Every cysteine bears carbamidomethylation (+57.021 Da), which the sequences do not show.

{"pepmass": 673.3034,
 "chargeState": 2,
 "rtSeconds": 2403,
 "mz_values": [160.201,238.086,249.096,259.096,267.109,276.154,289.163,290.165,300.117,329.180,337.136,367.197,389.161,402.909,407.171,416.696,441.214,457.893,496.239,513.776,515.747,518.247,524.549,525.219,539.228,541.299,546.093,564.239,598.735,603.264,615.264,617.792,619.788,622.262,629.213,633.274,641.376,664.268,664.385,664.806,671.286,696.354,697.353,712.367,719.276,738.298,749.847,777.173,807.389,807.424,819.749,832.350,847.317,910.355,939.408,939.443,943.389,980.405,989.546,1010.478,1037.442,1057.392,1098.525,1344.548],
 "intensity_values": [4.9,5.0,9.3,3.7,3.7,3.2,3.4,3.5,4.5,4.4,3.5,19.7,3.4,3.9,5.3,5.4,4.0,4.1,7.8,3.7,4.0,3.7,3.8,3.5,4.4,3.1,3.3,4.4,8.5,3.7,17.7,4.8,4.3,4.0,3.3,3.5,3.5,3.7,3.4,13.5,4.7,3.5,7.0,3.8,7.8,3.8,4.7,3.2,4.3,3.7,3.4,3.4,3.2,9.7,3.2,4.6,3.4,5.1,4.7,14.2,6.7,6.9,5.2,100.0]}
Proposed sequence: (pyro)-QHSADQSLEGYK 99%
Modified residues: cyclisation to pyroglutamate on the N-terminus
Formula: C57H84N16O22
Theoretical neutral mass: 1344.5946 Da
Mass error: -1.8 ppm
Matched intensity: 21%
Bonds covered: 7 of 11
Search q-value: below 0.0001
Neutral mass: 1344.592 Da
Order taken from the database: D5-Q6, S7-L8, G10-K12
Fragment ions: 367.197 (y3); 496.239 (y4); 696.354 (y6); 939.443 (y8); 1010.478 (y9); 617.792 (y11²⁺); 249.096 (b2); 407.171 (b4); 807.389 (y7-NH3); 389.161 (b4-H2O); 719.276 (b7-H2O); 832.350 (b8-H2O); 329.180 (QSL internal)

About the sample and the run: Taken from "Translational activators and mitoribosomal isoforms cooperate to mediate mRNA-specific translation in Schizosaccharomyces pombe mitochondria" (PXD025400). Taxonomy: Schizosaccharomyces pombe 927. Proteins were subjected to digestion with trypsin. Instrument of acquisition: timsTOF Pro.